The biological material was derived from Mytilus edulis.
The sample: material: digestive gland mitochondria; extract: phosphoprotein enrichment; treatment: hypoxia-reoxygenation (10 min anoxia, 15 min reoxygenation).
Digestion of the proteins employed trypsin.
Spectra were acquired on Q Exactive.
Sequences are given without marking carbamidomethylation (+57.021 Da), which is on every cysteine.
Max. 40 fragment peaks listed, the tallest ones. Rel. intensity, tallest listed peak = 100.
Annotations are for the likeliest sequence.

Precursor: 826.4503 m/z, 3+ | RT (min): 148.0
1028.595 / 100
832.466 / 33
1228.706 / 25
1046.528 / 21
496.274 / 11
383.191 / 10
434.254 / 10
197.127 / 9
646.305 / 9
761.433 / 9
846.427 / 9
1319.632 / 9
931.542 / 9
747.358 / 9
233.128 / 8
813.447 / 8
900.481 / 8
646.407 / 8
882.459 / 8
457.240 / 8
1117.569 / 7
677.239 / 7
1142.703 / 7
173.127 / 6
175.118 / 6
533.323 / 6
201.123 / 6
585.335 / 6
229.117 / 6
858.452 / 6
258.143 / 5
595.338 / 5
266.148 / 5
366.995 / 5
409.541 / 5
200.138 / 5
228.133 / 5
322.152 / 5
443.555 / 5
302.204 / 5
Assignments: int(PV) at 197.127, a2 at 201.123, b2 at 229.117, int(PVAD) at 383.191, y4 at 434.254, int(PYPV) at 457.240, int(PVADL) at 496.274, y5 at 533.323, int(PVADLV) at 595.338, y6 at 646.407, y7 at 761.433, b7 at 813.447, y8 at 832.466, b8-H2O at 882.459, b8 at 900.481, y9 at 931.542, y10 at 1028.595, y12 at 1228.706, b11-NH3 at 1319.632
First choice: DIKPYPVSWYSLPVADLVSSLK
Certainty: confident, 99%
Could also be: n/a
Modifications: none; Molecular formula: C118H181N25O33; Intensity explained: 66%; Bond coverage: 11 of 21; Protein: Uncharacterized protein (MEDL_42740, A0A8S3T8H3); Location: 474-495; Species: Mytilus edulis; Observed mass: 2476.329 Da; Stretches of unproven order: D1-I2, K3-V7, W9-Y10, S11-L12, S19-K22